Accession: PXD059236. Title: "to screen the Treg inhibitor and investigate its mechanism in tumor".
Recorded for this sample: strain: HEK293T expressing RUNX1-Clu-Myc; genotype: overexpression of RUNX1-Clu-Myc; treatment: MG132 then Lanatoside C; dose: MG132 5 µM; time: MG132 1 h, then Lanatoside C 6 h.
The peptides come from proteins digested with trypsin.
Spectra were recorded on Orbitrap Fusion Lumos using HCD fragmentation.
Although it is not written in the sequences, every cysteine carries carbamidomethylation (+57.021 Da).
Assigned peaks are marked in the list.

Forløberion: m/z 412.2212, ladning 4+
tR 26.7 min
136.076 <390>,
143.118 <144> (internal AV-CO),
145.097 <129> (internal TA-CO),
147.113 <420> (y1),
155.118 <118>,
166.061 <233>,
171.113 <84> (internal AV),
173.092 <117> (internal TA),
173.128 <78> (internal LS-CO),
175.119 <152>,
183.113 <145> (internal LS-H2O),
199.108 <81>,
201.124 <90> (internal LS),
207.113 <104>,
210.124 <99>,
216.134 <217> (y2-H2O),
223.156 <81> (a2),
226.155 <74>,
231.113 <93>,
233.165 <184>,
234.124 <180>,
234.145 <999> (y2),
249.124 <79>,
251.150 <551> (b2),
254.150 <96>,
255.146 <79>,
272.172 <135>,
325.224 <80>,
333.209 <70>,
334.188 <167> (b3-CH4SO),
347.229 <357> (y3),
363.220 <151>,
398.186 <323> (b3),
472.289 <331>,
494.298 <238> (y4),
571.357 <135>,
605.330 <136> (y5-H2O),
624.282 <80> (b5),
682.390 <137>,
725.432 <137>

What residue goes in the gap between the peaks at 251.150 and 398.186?
The distance between the peaks is 147.036, which fits the residue mass of methionine (M) with oxidation, 147.035.

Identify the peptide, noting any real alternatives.
IHM[Oxidation]PEKTAVEFLSK, very strong